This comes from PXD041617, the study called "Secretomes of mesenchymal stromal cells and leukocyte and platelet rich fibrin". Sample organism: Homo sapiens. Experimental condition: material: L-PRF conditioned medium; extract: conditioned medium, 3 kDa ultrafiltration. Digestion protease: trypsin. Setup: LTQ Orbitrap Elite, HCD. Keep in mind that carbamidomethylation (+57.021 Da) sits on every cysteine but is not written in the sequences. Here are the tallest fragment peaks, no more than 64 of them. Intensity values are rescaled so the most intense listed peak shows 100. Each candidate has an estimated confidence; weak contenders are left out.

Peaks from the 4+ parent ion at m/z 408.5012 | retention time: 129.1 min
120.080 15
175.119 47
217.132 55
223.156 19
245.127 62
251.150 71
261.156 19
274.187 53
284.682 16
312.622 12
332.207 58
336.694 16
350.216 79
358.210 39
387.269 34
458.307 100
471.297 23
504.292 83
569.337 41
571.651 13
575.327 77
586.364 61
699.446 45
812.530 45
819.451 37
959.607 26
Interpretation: HLVPGAPFLLQALVR
Confidence: 99%
Backbone bonds with an ion: 12 of 14 | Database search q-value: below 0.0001 | Precursor neutral mass: 1629.976 Da | Stretches of unproven order: H1-L2, P4-G5
Labelled peaks: imm F (120.080) | y1 (175.119) | int PF-CO (217.132) | a2 (223.156) | int PF (245.127) | b2 (251.150) | y2 (274.187) | b3-H2O (332.207) | b7^2 (336.694) | b3 (350.216) | int PFL (358.210) | y3 (387.269) | y4 (458.307) | int PFLL (471.297) | b5 (504.292) | y5-NH3 (569.337) | b6 (575.327) | y5 (586.364) | y6 (699.446) | y7 (812.530) | b8 (819.451) | y8 (959.607)